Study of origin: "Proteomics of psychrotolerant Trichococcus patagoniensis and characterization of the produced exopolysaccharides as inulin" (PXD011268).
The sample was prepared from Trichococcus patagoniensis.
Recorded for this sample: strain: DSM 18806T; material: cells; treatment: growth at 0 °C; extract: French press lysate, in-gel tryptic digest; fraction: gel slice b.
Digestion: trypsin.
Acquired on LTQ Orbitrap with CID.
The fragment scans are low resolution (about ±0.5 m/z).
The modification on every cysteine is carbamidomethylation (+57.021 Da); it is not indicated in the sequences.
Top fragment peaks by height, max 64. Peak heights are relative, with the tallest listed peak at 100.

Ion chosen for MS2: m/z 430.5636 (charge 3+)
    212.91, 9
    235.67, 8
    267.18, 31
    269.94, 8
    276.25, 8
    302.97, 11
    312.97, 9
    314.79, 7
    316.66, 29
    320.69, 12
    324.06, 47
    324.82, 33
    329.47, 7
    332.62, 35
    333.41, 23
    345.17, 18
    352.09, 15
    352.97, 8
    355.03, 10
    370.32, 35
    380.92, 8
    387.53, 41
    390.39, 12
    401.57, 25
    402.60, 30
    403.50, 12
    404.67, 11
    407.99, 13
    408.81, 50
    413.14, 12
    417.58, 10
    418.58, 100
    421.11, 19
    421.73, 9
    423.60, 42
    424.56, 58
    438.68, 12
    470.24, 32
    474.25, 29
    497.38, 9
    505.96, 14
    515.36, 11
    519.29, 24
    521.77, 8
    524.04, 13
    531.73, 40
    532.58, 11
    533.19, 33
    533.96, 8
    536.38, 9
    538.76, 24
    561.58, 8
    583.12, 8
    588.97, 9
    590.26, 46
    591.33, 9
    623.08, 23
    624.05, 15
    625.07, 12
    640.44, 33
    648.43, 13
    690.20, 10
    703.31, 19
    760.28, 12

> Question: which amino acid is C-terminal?
Arginine (R).

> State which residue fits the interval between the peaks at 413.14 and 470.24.
gap=57.10; residue=glycine (G); residue mass=57.02

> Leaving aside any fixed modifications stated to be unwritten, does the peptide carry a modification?
No, there is none to report.

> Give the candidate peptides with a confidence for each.
QVDAHVGIGHTR, probability 99%

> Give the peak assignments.
424.56: p-H2O^3; 531.73: y10^2; 370.32: y7^2; 640.44: y6; 470.24: y4; 316.66: y9^3 or b6-H2O^2; 474.25: y9^2; 320.69: y6^2; 438.68: y8^2; 413.14: y3; 583.12: y5; 235.67: y4^2